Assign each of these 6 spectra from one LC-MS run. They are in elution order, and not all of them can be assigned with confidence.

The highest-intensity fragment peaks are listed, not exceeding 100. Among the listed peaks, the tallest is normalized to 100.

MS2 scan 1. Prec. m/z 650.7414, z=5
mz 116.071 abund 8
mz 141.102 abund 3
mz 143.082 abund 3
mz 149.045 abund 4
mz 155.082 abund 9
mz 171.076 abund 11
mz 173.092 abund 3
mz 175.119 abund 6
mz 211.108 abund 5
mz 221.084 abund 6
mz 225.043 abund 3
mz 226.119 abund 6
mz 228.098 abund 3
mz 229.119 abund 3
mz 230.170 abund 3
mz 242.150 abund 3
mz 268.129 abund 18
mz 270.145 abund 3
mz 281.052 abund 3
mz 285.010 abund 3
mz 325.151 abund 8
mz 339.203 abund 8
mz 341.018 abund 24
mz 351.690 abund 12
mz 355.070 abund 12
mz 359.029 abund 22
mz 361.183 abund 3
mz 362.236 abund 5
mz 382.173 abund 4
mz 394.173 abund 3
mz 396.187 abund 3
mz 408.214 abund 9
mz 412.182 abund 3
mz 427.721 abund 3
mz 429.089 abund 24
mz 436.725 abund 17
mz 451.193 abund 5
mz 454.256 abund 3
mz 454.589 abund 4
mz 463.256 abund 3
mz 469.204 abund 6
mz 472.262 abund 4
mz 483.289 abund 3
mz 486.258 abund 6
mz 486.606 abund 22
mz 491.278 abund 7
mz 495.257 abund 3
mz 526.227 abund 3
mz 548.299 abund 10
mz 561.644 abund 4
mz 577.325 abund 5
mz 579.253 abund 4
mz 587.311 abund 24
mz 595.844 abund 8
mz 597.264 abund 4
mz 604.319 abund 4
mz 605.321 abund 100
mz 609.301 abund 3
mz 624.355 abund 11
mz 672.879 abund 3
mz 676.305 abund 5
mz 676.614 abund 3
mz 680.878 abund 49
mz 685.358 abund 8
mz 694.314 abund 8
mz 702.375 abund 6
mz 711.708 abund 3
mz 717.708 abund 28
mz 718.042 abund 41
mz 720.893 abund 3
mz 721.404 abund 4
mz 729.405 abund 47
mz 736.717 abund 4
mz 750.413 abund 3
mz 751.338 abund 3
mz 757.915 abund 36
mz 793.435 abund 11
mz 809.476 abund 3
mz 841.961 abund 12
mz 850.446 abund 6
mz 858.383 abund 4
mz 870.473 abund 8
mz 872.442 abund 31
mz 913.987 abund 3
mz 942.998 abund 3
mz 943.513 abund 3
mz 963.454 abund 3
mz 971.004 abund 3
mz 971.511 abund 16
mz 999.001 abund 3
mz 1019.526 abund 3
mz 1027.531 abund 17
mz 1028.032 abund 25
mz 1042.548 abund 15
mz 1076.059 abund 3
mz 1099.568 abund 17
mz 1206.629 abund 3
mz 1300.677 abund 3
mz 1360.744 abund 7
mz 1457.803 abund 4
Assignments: 175.119 y1 +R, 361.183 y3 +GE, 595.844 y8++, 624.355 y9++ +G, 1360.744 y10 +P(+15.99), 680.878 y10++, 454.256 y10+++, 1457.803 y11 +P, 729.405 y11++, 486.606 y11+++, 757.915 y12++ +G, 793.435 y13++ +A, 841.961 y14++ +P, 561.644 y14+++, 870.473 y15++ +G, 913.987 y16++ +S, 971.004 y18++ +GG, 1027.531 y19++ +P(+15.99), 685.358 y19+++, 1076.059 y20++ +P, 717.708 y20+++, 736.717 y21+++ +G, 362.236 b1 +(+304.21)-G, 491.278 b2 +E, 548.299 b3 +G, 605.321 b4 +G, 702.375 b5 +P, 872.442 b7 +P(+15.99)G, 971.511 b8 +V, 1042.548 b9 +A, 1099.568 b10 +G, 720.893 y11-NH3++, 587.311 b4-H2O, 577.325 a4, 943.513 a8, 143.082 int P(+15.99)G-CO, 155.082 int GP, 171.076 int P(+15.99)G, 211.108 int PP(+15.99), 226.119 int AGP, 228.098 int P(+15.99)GG, 268.129 int GPP(+15.99), 270.145 int P(+15.99)GV, 325.151 int GGPP(+15.99), 412.182 int P(+15.99)GP(+15.99)Q, 469.204 int P(+15.99)GP(+15.99)QG, 495.257 int PP(+15.99)GVAG, 454.589 y10+++ isotope, 718.042 y20+++ isotope, 1028.032 y19++ isotope
Call: (+304.21)-GEGGPP(+15.99)GVAGPP(+15.99)GGSGPAGPP(+15.99)GP(+15.99)QGVK(+304.21)GER [leaning, 75%]

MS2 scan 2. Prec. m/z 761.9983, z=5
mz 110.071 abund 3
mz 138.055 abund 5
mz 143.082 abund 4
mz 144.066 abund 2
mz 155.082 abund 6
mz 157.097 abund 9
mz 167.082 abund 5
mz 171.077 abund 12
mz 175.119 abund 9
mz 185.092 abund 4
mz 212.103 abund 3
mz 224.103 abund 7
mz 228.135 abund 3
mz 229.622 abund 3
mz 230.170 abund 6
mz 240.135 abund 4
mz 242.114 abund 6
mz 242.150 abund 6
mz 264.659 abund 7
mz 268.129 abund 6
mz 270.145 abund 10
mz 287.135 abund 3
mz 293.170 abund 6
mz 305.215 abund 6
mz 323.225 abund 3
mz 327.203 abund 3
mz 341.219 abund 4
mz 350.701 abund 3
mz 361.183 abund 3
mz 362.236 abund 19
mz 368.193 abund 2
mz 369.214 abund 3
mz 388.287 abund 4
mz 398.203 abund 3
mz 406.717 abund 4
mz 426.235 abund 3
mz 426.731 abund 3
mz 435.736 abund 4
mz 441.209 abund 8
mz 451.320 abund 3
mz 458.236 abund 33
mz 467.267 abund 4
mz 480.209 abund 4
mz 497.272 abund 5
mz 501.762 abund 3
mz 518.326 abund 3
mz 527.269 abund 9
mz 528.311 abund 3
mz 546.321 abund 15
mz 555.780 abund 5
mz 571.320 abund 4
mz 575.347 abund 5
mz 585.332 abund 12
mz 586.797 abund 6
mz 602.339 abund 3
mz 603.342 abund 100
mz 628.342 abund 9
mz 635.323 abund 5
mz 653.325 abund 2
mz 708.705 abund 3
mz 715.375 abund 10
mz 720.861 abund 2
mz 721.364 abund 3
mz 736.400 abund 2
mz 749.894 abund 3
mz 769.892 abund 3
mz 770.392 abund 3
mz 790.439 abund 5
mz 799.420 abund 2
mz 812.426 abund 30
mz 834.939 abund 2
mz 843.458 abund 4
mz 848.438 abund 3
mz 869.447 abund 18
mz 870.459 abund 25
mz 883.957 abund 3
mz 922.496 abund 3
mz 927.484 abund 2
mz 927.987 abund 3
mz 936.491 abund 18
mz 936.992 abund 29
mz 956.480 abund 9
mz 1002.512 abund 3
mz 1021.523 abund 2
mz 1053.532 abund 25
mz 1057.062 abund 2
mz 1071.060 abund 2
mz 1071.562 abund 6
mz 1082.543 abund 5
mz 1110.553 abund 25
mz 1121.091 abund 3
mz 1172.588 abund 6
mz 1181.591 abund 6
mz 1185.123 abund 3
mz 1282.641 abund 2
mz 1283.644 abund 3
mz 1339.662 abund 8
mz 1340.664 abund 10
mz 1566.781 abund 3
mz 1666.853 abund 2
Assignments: 175.119 y1 +R, 361.183 y3 +GE, 458.236 y4 +P, 229.622 y4++, 571.320 y5 +L, 628.342 y6 +G, 715.375 y7 +S, 812.426 y8 +P, 406.717 y8++, 869.447 y9 +G, 956.480 y10 +S, 1053.532 y11 +P, 527.269 y11++, 1110.553 y12 +G, 555.780 y12++, 1181.591 y13 +A, 1282.641 y14 +T, 1339.662 y15 +G, 1566.781 y18 +GAV, 362.236 b1 +(+304.21)-G, 546.321 b3 +PS, 603.342 b4 +G, 870.459 b7 +PP(+15.99)G, 1082.543 b9 +PD, 843.458 b12++ +GNK(+304.21), 936.491 b14++ +GE, 1021.523 b16++ +P(+15.99)G, 1071.060 b17++ +V, 287.135 y2-NH3, 441.209 y4-NH3, 398.203 y8-NH3++, 528.311 b3-H2O, 585.332 b4-H2O, 834.939 b12-NH3++, 927.484 b14-H2O++, 927.987 b14-NH3++, 518.326 a3, 575.347 a4, 143.082 int P(+15.99)G-CO, 155.082 int GP, 157.097 int GV, 167.082 int PS-H2O, 171.077 int P(+15.99)G, 185.092 int PS, 224.103 int PSG-H2O, 228.135 int VGA, 242.114 int PSG, 268.129 int GPP(+15.99), 270.145 int P(+15.99)GV, 327.203 int VVGA, 369.214 int P(+15.99)GVV, 426.235 int P(+15.99)GVVG, 480.209 int PP(+15.99)GPD, 497.272 int P(+15.99)GVVGA, 305.215 cleaved tag, 936.992 b14++ isotope, 1071.562 b17++ isotope, 1283.644 y14 isotope, 1340.664 y15 isotope
Call: (+304.21)-GPSGPP(+15.99)GPDGNK(+304.21)GEP(+15.99)GVVGAVGTAGPSGPSGLPGER [leaning, 70%]

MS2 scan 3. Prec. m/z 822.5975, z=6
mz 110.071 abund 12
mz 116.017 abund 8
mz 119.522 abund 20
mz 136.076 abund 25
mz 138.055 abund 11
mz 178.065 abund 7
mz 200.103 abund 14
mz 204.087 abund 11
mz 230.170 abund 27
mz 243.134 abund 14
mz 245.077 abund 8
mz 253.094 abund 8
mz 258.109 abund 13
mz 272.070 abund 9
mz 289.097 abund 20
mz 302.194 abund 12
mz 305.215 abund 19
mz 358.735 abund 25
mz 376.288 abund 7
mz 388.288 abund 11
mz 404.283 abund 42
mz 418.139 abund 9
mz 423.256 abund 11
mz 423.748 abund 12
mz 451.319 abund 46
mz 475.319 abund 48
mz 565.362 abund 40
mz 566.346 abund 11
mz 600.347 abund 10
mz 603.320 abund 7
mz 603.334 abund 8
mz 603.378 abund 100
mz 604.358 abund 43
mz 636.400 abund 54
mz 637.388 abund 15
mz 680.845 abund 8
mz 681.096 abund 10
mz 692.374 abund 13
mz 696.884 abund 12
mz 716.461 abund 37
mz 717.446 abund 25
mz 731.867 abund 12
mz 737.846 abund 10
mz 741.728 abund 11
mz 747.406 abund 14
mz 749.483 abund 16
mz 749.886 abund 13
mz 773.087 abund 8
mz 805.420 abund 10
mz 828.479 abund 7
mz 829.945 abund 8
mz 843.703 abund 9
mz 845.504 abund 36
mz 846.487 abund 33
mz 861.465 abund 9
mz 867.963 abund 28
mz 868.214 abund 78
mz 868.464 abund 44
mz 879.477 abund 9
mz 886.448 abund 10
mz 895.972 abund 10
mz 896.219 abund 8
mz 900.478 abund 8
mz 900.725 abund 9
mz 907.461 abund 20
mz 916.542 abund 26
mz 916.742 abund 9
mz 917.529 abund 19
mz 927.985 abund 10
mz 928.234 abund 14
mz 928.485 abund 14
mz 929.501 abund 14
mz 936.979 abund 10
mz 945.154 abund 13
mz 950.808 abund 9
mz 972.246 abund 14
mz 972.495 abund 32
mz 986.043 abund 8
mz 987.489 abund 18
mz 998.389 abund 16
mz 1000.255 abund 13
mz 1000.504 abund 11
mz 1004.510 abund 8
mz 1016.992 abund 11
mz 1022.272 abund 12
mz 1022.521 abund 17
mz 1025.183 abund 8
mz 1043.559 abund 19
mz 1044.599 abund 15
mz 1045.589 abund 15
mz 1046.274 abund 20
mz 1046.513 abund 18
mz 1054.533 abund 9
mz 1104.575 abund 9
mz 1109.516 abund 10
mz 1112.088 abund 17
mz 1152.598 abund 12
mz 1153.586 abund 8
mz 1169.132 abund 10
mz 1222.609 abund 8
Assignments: 451.319 y1 +K(+304.21), 565.362 y2 +N, 636.400 y3 +A, 749.483 y4 +I, 1152.598 y7 +C(+57.02)QD, 929.501 y11++, 986.043 y12++ +I, 1043.559 y13++ +D, 1112.088 y14++ +H, 741.728 y14+++, 404.283 b1 +(+304.21)-V, 475.319 b2 +A, 603.378 b3 +Q, 716.461 b4 +L, 845.504 b5 +E, 916.542 b6 +A, 1044.599 b7 +Q, 987.489 b20+++, 1025.183 b21+++ +I, 423.748 y5-H2O++, 828.479 b5-NH3, 376.288 a1, 418.139 int QC(+57.02)Q(+0.98), 805.420 int PC(+57.02)K(+304.21)D, 110.071 Imm-H, 305.215 cleaved tag
Call: (+304.21)-VAQLEAQC(+57.02)Q(+0.98)EPC(+57.02)K(+304.21)DTVQIHDITGK(+304.21)DC(+57.02)QDIANK(+304.21) [doubtful, 35%] or (+304.21)-VAQLEAQ(+0.98)C(+57.02)QEPC(+57.02)K(+304.21)DTVQIHDITGK(+304.21)DC(+57.02)QDIANK(+304.21) [doubtful, 30%] or (+304.21)-VAQLEAQC(+57.02)QEPC(+57.02)K(+304.21)DTVQIHDITGK(+304.21)DC(+57.02)QDIANK(+304.21) as its M+1 isotope [doubtful, 20%] or (+304.21)-VAQLEAQC(+57.02)QEPC(+57.02)K(+304.21)DTVQ(+0.98)IHDITGK(+304.21)DC(+57.02)QDIANK(+304.21) [doubtful, 10%]

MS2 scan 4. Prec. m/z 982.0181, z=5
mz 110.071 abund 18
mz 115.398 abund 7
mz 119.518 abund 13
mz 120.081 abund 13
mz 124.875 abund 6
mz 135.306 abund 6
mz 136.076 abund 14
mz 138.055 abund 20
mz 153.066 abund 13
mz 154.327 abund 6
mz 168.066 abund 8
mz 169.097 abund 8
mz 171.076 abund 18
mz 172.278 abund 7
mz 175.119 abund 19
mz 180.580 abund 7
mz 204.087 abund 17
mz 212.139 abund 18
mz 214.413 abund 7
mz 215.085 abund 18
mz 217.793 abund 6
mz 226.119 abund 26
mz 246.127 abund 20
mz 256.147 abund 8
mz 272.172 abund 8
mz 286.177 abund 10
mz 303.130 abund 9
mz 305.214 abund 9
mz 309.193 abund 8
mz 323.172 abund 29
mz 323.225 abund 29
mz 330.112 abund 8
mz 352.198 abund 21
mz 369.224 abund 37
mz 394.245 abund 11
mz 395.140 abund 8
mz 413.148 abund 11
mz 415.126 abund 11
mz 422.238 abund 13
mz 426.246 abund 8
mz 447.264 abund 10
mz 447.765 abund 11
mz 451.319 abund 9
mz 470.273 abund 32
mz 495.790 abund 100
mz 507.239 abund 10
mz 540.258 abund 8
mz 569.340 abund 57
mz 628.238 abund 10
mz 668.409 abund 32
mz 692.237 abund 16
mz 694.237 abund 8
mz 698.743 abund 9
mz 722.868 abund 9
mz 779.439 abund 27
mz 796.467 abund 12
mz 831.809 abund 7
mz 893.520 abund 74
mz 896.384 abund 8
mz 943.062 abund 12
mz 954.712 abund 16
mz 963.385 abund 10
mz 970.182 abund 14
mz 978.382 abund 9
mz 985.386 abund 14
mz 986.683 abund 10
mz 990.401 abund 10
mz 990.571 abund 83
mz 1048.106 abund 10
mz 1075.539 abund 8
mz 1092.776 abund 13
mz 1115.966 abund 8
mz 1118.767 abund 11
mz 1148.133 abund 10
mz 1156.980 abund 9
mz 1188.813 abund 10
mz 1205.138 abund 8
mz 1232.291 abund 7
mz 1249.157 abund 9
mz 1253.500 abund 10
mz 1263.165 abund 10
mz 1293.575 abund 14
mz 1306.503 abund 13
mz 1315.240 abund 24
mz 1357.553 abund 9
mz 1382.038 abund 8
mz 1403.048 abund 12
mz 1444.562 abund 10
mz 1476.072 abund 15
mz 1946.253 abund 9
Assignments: 175.119 y1 +R, 272.172 y2 +P, 369.224 y3 +P, 470.273 y4 +T, 569.340 y5 +V, 668.409 y6 +V, 796.467 y7 +Q, 893.520 y8 +P, 447.264 y8++, 990.571 y9 +P, 495.790 y9++, 1115.966 b16++, 352.198 y3-NH3, 779.439 y7-NH3, 323.172 int PPQ, 422.238 int PPQV, 540.258 int PASFH, 110.071 Imm-H, 120.081 Imm-F, 305.214 cleaved tag, 447.765 y8++ isotope
Call: (+304.21)-C(+57.02)VSTN(+0.98)M(+15.99)C(+57.02)IPASFHC(+57.02)DEESDC(+57.02)PDRSDEFGC(+57.02)MPPQVVTPPR [tentative, 50%] or (+304.21)-C(+57.02)VSTNM(+15.99)C(+57.02)IPASFHC(+57.02)DEESDC(+57.02)PDRSDEFGC(+57.02)MPPQVVTPPR as its M+1 isotope [doubtful, 30%]

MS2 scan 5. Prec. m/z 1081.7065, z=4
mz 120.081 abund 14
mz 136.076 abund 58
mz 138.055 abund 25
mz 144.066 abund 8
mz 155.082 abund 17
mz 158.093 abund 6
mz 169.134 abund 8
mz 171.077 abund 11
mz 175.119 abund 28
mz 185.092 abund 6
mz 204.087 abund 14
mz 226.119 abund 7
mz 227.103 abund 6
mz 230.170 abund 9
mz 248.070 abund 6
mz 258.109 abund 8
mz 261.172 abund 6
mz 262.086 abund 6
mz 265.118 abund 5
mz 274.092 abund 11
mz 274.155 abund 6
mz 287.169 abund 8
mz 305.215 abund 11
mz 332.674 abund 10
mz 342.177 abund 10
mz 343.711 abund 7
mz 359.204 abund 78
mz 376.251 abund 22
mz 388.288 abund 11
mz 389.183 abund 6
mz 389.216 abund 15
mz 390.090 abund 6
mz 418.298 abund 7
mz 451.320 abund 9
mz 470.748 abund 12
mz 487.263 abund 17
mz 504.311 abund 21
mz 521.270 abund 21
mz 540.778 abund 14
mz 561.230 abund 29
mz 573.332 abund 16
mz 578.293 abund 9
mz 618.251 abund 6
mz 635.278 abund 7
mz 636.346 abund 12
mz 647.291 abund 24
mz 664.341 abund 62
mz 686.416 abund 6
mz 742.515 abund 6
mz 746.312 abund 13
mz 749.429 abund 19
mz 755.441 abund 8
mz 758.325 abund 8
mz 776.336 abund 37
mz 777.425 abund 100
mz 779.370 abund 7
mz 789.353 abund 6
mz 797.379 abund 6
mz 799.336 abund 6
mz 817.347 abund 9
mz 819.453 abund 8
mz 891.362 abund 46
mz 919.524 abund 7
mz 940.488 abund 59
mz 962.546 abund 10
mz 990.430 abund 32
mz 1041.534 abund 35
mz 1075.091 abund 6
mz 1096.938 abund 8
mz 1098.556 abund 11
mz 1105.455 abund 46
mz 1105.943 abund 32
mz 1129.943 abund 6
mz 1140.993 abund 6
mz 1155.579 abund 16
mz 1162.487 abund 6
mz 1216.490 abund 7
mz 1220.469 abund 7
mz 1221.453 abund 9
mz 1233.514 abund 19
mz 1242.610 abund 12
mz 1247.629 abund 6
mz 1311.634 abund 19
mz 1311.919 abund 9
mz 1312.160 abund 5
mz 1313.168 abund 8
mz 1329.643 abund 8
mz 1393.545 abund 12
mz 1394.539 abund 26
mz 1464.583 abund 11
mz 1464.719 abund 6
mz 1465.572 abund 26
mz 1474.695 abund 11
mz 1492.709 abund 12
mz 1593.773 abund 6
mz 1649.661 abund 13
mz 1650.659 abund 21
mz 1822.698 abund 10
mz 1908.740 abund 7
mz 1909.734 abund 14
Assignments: 175.119 y1 +R, 359.204 y3 +PS, 487.263 y4 +Q, 647.291 y5 +C(+57.02), 776.336 y6 +E, 891.362 y7 +D, 990.430 y8 +V, 1105.455 y9 +D, 1233.514 y10 +Q, 1393.545 y11 +C(+57.02), 1464.583 y12 +A, 1650.659 y14 +GQ(+0.98), 1822.698 y16 +GD, 1909.734 y17 +S, 1105.943 y20++ +PGF, 1162.487 y21++ +L, 376.251 b1 +(+304.21)-A, 504.311 b2 +Q, 664.341 b3 +C(+57.02), 777.425 b4 +I, 940.488 b5 +Y, 1041.534 b6 +T, 1098.556 b7 +G, 1155.579 b8 +G, 1242.610 b9 +S, 1329.643 b10 +S, 1492.709 b11 +Y, 158.093 y1-NH3, 342.177 y3-NH3, 758.325 y6-H2O, 1216.490 y10-NH3, 1096.938 y20-H2O++, 1311.634 b10-H2O, 1474.695 b11-H2O, 636.346 a3, 749.429 a4, 1464.719 a11, 155.082 int PG, 185.092 int PS, 226.119 int QP, 248.070 int C(+57.02)S, 258.109 int GQ(+0.98)A, 262.086 int TC(+57.02), 265.118 int YT, 389.183 int PGFS, 561.230 int PGFSGD, 120.081 Imm-F, 136.076 Imm-Y, 305.215 cleaved tag
Call: (+304.21)-AQC(+57.02)IYTGGSSYTC(+57.02)SC(+57.02)LPGFSGDGQ(+0.98)AC(+57.02)QDVDEC(+57.02)QPSR [leaning, 75%] or (+304.21)-AQC(+57.02)IYTGGSSYTC(+57.02)SC(+57.02)LPGFSGDGQAC(+57.02)QDVDEC(+57.02)QPSR as its M+1 isotope [doubtful, 10%]

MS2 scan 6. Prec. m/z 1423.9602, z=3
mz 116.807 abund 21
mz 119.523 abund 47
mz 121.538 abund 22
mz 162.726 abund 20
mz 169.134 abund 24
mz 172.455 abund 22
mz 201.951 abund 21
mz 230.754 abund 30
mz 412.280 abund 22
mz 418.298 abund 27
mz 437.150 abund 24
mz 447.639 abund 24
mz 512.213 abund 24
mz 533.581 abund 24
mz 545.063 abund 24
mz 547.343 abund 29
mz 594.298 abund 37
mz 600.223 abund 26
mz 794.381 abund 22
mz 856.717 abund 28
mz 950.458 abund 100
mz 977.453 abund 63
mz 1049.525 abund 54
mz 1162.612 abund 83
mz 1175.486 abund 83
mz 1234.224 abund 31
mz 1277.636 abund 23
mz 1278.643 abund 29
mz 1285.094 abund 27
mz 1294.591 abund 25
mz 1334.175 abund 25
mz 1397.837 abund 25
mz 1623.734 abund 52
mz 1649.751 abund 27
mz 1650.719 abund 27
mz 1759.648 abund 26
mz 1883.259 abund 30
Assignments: 594.298 y5, 977.453 y10, 1175.486 y22++, 418.298 b1 +(+304.21)-I, 547.343 b2 +E, 950.458 b5 +C(+57.02)QD, 1049.525 b6 +V, 1162.612 b7 +L, 1277.636 b8 +D, 1623.734 b11 +C(+57.02)AD, 1278.643 b8 isotope
Call: (+304.21)-IEC(+57.02)QDVLDC(+57.02)ADPVTPPGEC(+57.02)C(+57.02)PVC(+57.02)SQTPGGGN(+0.98)TNFGR [fairly confident, 85%]
Modifications: a TMTpro tag on the N-terminus, carbamidomethylation on C3, carbamidomethylation on C9, carbamidomethylation on C19, carbamidomethylation on C20, carbamidomethylation on C23 and deamidation on N31
Calculated mass: 4268.8502 Da
Backbone bonds with an ion: 10 of 35
Order not shown by the fragments: C3-D5, C9-D11, P12-T14, P15-T26, P27-N31, T32-R36

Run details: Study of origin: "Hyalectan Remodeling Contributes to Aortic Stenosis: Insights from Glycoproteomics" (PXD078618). Origin (species): Homo sapiens. The sample: material: aortic valve leaflet; extract: guanidine HCl extract, glycopeptide enriched (HILIC-Z); multiplexed groups: control valve, noncalcified and calcified regions of diseased valve, pooled reference. Cleaved with trypsin. Acquired on Orbitrap Ascend with HCD.